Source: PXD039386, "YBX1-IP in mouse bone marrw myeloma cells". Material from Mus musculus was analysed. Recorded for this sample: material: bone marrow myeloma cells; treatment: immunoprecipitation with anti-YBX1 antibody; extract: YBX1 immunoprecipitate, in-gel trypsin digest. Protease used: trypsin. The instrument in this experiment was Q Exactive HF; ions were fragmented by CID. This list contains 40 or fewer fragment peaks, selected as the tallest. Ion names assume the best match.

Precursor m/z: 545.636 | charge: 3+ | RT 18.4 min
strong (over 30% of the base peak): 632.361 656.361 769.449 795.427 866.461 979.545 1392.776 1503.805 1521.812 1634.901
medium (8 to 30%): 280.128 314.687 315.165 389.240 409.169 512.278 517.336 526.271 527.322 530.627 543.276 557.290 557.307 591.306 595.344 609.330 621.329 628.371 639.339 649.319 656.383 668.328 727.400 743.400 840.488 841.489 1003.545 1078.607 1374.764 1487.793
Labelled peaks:
389.240: y3
517.336: y4
632.361: y5
795.427: y6
866.461: y7
979.545: y8
1078.607: y9
1392.776: y11
1521.812: y12
557.290: b4
656.361: b5
769.449: b6
840.488: b7
1003.545: b8
1374.764: y11-H2O
1503.805: y12-H2O
639.339: b5-NH3
628.371: a5
1634.901: p
315.165: int. EK[Carbamidomethyl]
527.322: int. EK[Carbamidomethyl]VL
543.276: int. EEK[Carbamidomethyl]V
Candidate: LEEK[Carbamidomethyl]VLAYDKLEK
Conf.: speculative, 30%
Other contenders: [Carbamidomethyl]-LEEKVLAYDKLEK (speculative, 20%); LEE[Carbamidomethyl]KVLAYDKLEK (speculative, 15%); LE[Carbamidomethyl]EKVLAYDKLEK (speculative, 10%)
The doubt is over which residue is modified.
Measured neutral mass: 1633.886 Da